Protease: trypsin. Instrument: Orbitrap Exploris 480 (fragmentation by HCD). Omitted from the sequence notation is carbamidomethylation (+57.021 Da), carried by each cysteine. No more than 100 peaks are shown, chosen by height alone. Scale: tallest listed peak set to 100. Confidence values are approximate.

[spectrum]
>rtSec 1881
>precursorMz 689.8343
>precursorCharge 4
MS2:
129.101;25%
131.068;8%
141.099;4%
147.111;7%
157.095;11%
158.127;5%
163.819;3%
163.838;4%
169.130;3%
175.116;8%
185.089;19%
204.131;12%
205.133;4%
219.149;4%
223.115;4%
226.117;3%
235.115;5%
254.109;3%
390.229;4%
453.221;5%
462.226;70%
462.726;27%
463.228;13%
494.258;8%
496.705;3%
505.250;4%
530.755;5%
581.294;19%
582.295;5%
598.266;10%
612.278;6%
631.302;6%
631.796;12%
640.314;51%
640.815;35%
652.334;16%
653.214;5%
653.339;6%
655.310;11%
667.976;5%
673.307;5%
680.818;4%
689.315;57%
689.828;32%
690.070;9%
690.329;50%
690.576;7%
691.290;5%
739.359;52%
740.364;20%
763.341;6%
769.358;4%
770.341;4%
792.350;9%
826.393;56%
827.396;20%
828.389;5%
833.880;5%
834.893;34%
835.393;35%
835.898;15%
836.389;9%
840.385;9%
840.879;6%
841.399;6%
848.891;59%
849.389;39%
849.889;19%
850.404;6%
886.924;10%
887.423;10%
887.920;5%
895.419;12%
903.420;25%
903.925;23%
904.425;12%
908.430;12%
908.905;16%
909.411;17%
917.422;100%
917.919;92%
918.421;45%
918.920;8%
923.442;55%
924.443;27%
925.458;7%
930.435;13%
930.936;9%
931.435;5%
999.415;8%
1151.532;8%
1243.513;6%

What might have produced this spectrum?
RPNASENQSSGDRPSLHPSSASAFTR
Certainty: almost certain, 99%
Runners-up: none close

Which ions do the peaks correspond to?
917.42 b17++, 917.92 b17++ 13C, 462.23 y9++, 848.89 b16++, 826.39 y8, 923.44 y9, 739.36 y7, 918.42 b17++ 13C2, 849.39 b16++ 13C, 835.39 y16-NH3++ 13C, 834.89 y16-NH3++, 462.73 y9++ 13C, 924.44 y9 13C, 827.40 y8 13C, 740.36 y7 13C, 849.89 b16++ 13C2, 185.09 internal PS, 581.29 y5, 909.41 b17-NH3++ 13C, 908.91 b17-NH3++, 652.33 y6, 835.90 y16-NH3++ 13C2, 463.23 y9++ 13C2, 930.44 y18++, 157.10 internal PS-CO, 655.31 b6, 886.92 y17++, 887.42 y17++ 13C, 792.35 b15++, 840.39 b16-NH3++, 930.94 y18++ 13C, 918.92 b17++ 13C3, 494.26 y4, 175.12 y1, 1243.51 b12, 653.34 y6 13C, 887.92 y17++ 13C2, 673.31 b19+++, 530.76 y10++, 235.12 internal HP, 931.44 y18++ 13C2, 582.30 y5 13C, 453.22 y9-H2O++, 769.36 b7